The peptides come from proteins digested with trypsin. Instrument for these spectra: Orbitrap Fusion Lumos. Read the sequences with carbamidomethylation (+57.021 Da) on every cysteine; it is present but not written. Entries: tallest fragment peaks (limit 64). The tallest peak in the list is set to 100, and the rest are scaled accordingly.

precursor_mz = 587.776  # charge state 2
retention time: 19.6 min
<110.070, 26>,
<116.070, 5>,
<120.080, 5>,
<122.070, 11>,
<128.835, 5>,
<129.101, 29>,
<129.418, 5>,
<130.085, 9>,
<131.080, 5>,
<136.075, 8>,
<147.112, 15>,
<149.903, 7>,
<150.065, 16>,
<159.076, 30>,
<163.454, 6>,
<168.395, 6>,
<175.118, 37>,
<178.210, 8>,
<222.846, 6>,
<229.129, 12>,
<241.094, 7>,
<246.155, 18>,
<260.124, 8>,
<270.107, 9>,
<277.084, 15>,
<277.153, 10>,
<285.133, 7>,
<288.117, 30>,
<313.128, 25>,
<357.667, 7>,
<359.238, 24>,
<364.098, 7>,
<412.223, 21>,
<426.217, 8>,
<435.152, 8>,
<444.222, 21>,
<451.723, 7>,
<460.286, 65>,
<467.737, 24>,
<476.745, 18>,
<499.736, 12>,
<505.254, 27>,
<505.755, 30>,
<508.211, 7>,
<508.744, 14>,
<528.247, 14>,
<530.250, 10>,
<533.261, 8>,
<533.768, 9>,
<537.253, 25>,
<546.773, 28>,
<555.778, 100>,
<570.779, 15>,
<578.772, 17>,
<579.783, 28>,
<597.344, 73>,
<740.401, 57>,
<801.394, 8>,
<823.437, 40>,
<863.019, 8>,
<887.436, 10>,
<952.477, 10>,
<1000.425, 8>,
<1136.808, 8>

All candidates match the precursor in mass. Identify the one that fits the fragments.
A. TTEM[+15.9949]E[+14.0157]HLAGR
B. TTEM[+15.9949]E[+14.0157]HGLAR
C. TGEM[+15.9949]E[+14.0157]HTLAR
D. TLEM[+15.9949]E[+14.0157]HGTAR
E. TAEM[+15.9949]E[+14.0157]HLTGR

Answer: C

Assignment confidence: probable
Peak identities: imm H at 110.070, a2+ at 131.080, b2+ at 159.076, y1+ at 175.118, y2-NH3+ at 229.129, y2+ at 246.155, a3+ at 260.124, b3-H2O+ at 270.107, int. EM[+15.9949] at 277.084, b3+ at 288.117, y3+ at 359.238, y7-CH4SO++ at 412.223, b4+ at 435.152, y7++ at 444.222, y4+ at 460.286, y8-CH4SO++ at 476.745, y8-H2O++ at 499.736, y9-CH4SO++ at 505.254, y9-CH4SO++ M+1 at 505.755, y8++ at 508.744, y9-H2O++ at 528.247, y9++ at 537.253, precursor-CH4SO++ at 555.778, precursor-H2O++ at 578.772, y5+ at 597.344, y6+ at 740.401, y7-CH4SO+ at 823.437, y7+ at 887.436, y8-CH4SO+ at 952.477